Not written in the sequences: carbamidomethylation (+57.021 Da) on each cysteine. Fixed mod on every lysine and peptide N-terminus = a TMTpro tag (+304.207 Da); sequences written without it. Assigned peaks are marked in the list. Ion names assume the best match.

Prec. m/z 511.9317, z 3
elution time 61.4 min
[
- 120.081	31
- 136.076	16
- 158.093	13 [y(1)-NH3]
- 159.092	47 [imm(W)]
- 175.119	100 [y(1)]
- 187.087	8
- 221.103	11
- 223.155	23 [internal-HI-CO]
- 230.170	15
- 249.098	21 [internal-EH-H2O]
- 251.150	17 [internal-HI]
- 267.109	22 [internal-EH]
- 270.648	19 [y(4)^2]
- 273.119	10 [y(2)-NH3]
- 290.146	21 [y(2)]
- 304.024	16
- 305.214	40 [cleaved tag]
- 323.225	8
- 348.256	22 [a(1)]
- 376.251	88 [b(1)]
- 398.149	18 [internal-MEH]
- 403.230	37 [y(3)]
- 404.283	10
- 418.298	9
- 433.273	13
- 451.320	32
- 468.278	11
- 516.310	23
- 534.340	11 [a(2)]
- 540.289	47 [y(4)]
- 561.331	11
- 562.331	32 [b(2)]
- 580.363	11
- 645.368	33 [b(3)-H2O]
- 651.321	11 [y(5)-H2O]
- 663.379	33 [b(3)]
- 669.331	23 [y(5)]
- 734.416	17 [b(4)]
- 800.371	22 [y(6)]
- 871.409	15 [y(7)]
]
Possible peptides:
1. AWTAMEHIDR (prob. 99%)
Elemental formula: C61[13C]7H105N17[15N]2O19S
Precursor mass error: +0.2 ppm
Share of listed intensity explained: 77%
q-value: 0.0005
Organism: Rattus norvegicus
Measured neutral mass: 1532.773 Da
Termini: one end was not made by the enzyme
Residues whose order the peaks leave open: none

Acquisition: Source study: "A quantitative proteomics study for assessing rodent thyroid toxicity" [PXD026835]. Species sampled: Rattus norvegicus. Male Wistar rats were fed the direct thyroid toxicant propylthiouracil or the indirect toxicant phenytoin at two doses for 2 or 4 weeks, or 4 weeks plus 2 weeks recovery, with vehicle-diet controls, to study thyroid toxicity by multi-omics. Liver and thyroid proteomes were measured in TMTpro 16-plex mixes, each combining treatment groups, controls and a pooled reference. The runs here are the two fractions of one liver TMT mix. Protein cleavage by trypsin. MS/MS on Q Exactive HF, fragmentation by HCD.